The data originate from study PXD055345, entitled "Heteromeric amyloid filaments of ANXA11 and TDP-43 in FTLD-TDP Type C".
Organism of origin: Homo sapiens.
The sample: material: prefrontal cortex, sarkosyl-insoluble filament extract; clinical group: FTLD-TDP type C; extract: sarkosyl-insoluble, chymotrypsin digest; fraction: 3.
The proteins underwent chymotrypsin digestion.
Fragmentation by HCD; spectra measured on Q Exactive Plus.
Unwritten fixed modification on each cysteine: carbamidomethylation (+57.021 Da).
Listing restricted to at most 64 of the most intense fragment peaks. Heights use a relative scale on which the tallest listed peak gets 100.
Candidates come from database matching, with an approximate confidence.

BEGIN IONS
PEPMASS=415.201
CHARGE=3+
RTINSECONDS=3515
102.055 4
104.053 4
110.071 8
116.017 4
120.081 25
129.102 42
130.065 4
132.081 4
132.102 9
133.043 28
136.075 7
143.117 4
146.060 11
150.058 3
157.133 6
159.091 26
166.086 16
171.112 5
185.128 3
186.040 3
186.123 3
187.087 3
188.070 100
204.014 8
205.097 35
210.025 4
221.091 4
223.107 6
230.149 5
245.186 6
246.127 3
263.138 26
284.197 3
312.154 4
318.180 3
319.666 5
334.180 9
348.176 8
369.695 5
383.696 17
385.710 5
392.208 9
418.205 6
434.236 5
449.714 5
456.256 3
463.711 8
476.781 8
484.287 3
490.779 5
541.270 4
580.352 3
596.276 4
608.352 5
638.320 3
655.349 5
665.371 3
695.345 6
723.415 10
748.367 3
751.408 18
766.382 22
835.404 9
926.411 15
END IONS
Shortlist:
1. KGHEGSVACLW - confident, 99%
PTMs: only the fixed ones
Monoisotopic mass: 1242.5815 Da
Share of listed intensity explained: 30%
Bond coverage: 6 of 10
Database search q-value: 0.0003
Protein match: WD repeat and FYVE domain-containing protein 1 (WDFY1, Q8IWB7)
Protein positions: 196-206
Species: Homo sapiens
Neutral mass: 1242.581 Da
Interpreted peaks: 102.06: immonium E, 110.07: immonium H, 133.04: immonium C(cam), 159.09: immonium W, 186.12: b2, 187.09: y1-H2O, 205.10: y1, 318.18: y2, 348.18: b7^2+, 383.70: b8^2+, 463.71: b9^2+, 596.28: b6, 695.35: b7, 748.37: b8-H2O, 766.38: b8, 926.41: b9